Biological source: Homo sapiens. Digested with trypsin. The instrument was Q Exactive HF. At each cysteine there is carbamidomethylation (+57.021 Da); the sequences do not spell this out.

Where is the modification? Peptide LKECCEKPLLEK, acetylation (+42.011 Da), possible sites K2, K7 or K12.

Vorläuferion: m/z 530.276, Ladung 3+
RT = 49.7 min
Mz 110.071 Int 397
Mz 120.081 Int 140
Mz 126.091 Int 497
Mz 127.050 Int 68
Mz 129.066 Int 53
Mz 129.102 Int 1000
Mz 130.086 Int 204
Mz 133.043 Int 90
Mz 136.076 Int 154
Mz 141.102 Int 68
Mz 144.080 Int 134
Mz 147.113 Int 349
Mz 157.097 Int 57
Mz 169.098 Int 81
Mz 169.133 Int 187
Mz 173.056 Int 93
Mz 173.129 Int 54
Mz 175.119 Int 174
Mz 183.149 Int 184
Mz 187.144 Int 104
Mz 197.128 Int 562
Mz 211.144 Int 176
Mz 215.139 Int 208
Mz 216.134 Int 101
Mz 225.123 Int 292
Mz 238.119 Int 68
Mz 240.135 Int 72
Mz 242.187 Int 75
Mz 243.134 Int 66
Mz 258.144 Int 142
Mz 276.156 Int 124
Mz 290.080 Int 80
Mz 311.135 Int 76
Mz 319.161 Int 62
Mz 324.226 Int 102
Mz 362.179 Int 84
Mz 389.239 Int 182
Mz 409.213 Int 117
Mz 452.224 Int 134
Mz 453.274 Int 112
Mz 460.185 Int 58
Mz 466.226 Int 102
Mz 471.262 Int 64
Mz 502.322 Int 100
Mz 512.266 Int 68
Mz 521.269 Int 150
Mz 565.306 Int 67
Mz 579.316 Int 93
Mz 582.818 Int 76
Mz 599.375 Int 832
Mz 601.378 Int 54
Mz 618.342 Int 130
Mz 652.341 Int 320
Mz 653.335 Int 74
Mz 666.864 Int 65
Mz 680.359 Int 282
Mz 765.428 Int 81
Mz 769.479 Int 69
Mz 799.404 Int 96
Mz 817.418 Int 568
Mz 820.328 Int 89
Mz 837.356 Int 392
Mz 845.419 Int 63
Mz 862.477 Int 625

K7 is the site: LKECCEK(+42.01)PLLEK. K7 accounts for b2 at 242.187, y6 at 769.479 and b6 at 820.328, which K2 cannot do. y1 at 147.113, y3 at 389.239 and y5 at 599.375 can be matched with the modification on K7, but not with it on K12.

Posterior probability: 90%
Peak annotations: immonium K(ac)-NH3 126.09, y1-H2O 129.10, y1-NH3 130.09, immonium C(cam) 133.04, y1 147.11, b2 242.19, y2-H2O 258.14, y2 276.16, int. PLL 324.23, y3 389.24, int. CEK(+42.01) 460.19, y4 502.32, y8-NH3++ 521.27, y5 599.38, y6 769.48, b6 820.33